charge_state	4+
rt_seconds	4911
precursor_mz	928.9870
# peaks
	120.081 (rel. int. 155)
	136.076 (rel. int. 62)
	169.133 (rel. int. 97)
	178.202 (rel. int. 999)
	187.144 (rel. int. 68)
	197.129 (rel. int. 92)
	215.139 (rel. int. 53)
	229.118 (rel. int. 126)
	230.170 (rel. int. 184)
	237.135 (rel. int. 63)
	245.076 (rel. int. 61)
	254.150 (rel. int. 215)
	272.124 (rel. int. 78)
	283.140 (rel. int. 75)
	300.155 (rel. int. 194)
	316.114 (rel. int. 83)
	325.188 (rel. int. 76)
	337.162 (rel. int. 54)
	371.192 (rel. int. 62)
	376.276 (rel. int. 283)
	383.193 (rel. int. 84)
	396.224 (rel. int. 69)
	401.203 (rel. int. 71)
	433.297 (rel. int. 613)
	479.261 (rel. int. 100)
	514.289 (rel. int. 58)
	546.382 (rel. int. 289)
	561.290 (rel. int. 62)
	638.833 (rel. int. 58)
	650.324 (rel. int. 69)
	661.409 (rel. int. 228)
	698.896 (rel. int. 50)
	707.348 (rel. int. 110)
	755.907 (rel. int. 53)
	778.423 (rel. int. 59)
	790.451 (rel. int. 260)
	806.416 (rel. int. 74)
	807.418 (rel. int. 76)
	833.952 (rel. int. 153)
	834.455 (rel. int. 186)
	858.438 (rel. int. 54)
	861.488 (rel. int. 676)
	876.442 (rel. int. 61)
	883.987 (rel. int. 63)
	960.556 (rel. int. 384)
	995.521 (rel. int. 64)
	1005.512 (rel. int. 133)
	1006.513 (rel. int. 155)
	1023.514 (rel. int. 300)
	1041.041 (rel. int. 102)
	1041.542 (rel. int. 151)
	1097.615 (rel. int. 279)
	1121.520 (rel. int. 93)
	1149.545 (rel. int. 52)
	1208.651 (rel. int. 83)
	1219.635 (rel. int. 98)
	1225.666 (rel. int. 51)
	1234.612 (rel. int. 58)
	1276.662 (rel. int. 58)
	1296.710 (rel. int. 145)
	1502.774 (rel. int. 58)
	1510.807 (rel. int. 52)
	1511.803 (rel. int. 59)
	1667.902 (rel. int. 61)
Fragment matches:
* 376.276 = y1 +K[+229.1629]
* 433.297 = y2 +G
* 546.382 = y3 +L
* 661.409 = y4 +D
* 790.451 = y5 +E
* 861.488 = y6 +A
* 960.556 = y7 +V
* 1097.615 = y8 +H
* 1225.666 = y9 +Q
* 1296.710 = y10 +A
* 1510.807 = y12 +DV
* 755.907 = y12(2+)
* 833.952 = y14(2+) +GV
* 1005.512 = y17(2+) +DEV
* 1041.041 = y18(2+) +A
* 229.118 = b2 +LD
* 300.155 = b3 +A
* 514.289 = b5 +LT
* 876.442 = b9
* 1023.514 = b10 +F
* 1219.635 = b12 +PV
* 1276.662 = b13 +G
* 1208.651 = y9-17
* 858.438 = b9-18
* 995.521 = a10
* 169.133 = internal PV-28
* 187.144 = internal LT-28
* 197.129 = internal PV
* 215.139 = internal LT
* 237.135 = internal HV
* 245.076 = internal DE
* 254.150 = internal PVG
* 272.124 = internal GVD
* 316.114 = internal ADE
* 325.188 = internal PVGA
* 337.162 = internal AQH
* 371.192 = internal VGVD
* 396.224 = internal PVGAA
* 401.203 = internal DALT
* 120.081 = Imm-F
* 230.170 = cleaved tag
* 834.455 = y14(2+) isotope
* 1041.542 = y18(2+) isotope
* 1511.803 = y12 isotope
Proposed peptides:
  LDALTTGFGFPVGAATLADEVGVDVAQHVAEDLGK[+229.1629] - 98%
Formula: C163[13C]4H263N40[15N]O54
Theoretical neutral mass: 3711.9199 Da
Precursor error: -0.3 ppm
Taxon: Mus musculus

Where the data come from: Sample source (organism): Mus musculus. The digest was prepared with trypsin. Run on Orbitrap Fusion Lumos, fragmented with HCD.